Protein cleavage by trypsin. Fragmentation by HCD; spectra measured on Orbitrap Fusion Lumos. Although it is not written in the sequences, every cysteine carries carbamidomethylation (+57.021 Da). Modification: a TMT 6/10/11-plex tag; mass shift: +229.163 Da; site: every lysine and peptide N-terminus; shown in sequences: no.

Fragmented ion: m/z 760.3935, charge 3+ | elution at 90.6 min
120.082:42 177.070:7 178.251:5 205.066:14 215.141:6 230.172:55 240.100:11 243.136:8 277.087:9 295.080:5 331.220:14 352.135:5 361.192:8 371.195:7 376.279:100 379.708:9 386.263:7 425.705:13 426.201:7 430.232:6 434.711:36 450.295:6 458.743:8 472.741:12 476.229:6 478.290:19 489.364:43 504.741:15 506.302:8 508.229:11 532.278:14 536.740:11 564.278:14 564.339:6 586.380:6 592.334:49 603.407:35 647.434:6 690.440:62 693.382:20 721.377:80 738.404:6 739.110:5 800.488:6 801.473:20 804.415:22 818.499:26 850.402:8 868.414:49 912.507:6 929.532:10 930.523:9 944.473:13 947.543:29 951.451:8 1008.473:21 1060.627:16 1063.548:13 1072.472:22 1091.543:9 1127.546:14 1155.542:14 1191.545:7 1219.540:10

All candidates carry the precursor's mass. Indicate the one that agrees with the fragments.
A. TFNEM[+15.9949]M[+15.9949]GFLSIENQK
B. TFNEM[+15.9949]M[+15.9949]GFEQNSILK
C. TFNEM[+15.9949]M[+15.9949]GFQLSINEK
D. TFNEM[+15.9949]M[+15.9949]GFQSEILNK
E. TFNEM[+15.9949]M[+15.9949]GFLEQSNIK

TFNEM[+15.9949]M[+15.9949]GFLEQSNIK, listed as E. Ion types: b and y; matched: 10 for A, 10 for B, 9 for C, 10 for D and 14 for E.

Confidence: secure, 99%
Interpreted peaks:
120.082	imm(F)
177.070	internal M[+15.9949]G-CO
205.066	internal M[+15.9949]G
215.141	internal LE-CO
230.172	intact tag
243.136	internal LE
277.087	internal EM[+15.9949]
295.080	internal M[+15.9949]M[+15.9949]
331.220	b1
352.135	internal M[+15.9949]GF
371.195	internal LEQ
376.279	y1
450.295	a2
478.290	b2
489.364	y2
564.339	a3
586.380	y3-NH3
592.334	b3
603.407	y3
690.440	y4
693.382	a4
721.377	b4
800.488	y5-H2O
801.473	y5-NH3
804.415	b5-CH4SO
818.499	y5
850.402	b5-H2O
868.414	b5
929.532	y6-H2O
930.523	y6-NH3
947.543	y6
951.451	b6-CH4SO
1008.473	b7-CH4SO
1060.627	y7
1072.472	b7
1155.542	b8-CH4SO
1191.545	a8
1219.540	b8